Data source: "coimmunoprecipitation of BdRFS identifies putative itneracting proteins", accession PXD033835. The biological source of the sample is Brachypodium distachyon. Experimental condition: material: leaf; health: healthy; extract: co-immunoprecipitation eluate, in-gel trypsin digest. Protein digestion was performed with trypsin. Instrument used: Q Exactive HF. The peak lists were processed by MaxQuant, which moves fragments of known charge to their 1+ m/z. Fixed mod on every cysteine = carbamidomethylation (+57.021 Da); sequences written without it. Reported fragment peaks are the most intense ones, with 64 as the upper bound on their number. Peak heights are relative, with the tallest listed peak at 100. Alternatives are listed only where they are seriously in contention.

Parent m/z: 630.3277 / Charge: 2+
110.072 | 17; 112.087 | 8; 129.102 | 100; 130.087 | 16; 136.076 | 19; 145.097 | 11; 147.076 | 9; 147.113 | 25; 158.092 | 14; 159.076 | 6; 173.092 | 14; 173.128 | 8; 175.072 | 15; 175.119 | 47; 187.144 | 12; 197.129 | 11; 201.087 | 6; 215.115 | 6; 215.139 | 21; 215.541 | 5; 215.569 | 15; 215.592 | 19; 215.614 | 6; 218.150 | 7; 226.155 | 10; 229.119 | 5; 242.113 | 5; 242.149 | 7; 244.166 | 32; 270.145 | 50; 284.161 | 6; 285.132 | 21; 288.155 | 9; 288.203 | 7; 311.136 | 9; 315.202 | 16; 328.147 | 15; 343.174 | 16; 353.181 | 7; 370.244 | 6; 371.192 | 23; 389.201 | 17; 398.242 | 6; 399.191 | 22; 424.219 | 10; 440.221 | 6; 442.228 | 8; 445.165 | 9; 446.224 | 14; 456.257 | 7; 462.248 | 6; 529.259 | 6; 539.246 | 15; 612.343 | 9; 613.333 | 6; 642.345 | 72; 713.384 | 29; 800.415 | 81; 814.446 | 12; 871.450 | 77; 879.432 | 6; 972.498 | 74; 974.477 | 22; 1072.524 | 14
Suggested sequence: SSITASAPTEAPK
Probability: 0.99
PTMs: none
Elemental formula: C53H90N14O21
Calculated monoisotopic mass: 1258.6405 Da
Mass error: +0.3 ppm
Intensity explained: 66%
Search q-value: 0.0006
Protein: NAD(P)-binding domain-containing protein (LOC100826457, I1HZ33)
Residues: 102-114
Taxon: Brachypodium distachyon
Neutral mass: 1258.641 Da
Cleavage: one end was not made by the enzyme
Order not shown by the fragments: P8-E10
Labelled peaks: {"y1-H2O+": 129.102, "y1-NH3+": 130.087, "int TA-CO": 145.097, "a2+": 147.076, "y1+": 147.113, "int AS": 159.076, "int TA": 173.092, "b2+": 175.072, "int IT-CO": 187.144, "int IT-H2O": 197.129, "int EA": 201.087, "int IT": 215.139, "y2-H2O+": 226.155, "y2+": 244.166, "b3-H2O+": 270.145, "b3+": 288.155, "y3+": 315.202, "int PTE": 328.147, "b4-H2O+": 371.192, "b4+": 389.201, "int APTE": 399.191, "b5-H2O+": 442.228, "b6-H2O+": 529.259, "y6+": 642.345, "y7+": 713.384, "y8+": 800.415, "y9+": 871.450, "y10+": 972.498}